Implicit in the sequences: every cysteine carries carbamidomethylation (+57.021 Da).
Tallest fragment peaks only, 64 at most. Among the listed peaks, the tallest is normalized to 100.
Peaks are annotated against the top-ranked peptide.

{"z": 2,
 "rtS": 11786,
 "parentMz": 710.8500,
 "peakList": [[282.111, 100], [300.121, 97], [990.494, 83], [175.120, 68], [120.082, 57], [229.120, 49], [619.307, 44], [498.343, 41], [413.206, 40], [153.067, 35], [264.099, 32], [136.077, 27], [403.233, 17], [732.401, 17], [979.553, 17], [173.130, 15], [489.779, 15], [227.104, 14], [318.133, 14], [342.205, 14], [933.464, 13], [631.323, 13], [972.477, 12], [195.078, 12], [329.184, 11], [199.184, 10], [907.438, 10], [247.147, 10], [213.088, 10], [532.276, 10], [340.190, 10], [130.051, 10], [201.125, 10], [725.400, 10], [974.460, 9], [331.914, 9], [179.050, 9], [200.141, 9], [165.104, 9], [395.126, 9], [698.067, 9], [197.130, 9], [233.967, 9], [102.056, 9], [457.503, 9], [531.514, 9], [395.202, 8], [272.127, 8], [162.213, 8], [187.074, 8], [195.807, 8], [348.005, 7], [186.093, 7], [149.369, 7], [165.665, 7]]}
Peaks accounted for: 175.120 -> y1 +R | 403.233 -> y3 +LD | 532.276 -> y4 +E | 619.307 -> y5 +S | 732.401 -> y6 +L | 933.464 -> y8 +SN | 990.494 -> y9 +G | 130.051 -> b1 +(ac)-S | 318.133 -> b3 +TS | 972.477 -> y9-H2O | 213.088 -> b2-H2O | 300.121 -> b3-H2O | 413.206 -> b4-H2O | 102.056 -> a1
Candidates, best first:
#1 (ac)-STSLGSNLSELDR: 90%
Monoisotopic mass: 1419.6842 Da
Bond coverage: 9 of 12
From protein: Paxillin (PXN, P49023)
Protein positions: 135-147
Neutral mass: 1419.685 Da
Order not fixed by the main ion series: T2-S3, S6-N7, L11-D12

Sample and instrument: The sample was obtained from Homo sapiens. Fragmentation mode: HCD.